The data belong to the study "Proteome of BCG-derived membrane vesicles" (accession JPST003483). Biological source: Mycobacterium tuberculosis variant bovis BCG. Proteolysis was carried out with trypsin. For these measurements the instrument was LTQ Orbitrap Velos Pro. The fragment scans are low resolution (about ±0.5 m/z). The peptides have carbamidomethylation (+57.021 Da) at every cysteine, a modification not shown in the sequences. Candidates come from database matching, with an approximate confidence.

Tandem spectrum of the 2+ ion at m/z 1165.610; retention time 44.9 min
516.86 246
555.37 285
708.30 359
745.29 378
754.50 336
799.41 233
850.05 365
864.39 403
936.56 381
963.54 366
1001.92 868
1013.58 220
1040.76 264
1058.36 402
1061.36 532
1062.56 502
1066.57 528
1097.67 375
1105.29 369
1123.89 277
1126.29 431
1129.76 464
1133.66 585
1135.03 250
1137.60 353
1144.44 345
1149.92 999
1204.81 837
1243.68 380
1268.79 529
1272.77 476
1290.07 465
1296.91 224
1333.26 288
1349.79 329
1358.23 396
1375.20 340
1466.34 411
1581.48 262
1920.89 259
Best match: ITADALVEAEIAAVVNASSSVSGR
Confidence: 90%
Mods: none
Monoisotopic mass: 2329.2125 Da
Intensity explained: 20%
Stretches of unproven order: I1-E10, N16-R24
Identified fragments: y(13) 1204.81; y(12) 1133.66; b(13) 1268.79; y(9) 864.39; y(10) 963.54; b(14)-H2O 1349.79; b(10) 1013.58